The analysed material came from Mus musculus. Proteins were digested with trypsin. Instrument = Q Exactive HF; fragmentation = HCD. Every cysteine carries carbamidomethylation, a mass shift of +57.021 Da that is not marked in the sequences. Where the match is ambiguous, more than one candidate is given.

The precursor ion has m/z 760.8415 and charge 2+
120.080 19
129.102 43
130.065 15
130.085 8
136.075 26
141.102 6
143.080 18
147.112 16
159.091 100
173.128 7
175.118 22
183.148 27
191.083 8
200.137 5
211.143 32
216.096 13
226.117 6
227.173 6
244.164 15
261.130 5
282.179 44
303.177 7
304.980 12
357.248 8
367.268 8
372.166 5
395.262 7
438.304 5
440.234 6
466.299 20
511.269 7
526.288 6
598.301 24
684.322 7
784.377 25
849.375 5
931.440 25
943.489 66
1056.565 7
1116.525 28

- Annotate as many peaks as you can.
  Imm-F 120.080; Imm-W 159.091; y1 175.118; a2 191.083; y2 303.177; int(WGQ) 372.166; y3 440.234; y4 511.269; y5 598.301; y6 784.377; y7 931.440; y9 1116.525

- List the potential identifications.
  SMWGQFWSAHQR
Chance of being right: 0.99
Close rivals: none found

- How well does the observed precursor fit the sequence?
  The calculated m/z equals 760.8462; accordingly, the error equals -6.2 ppm.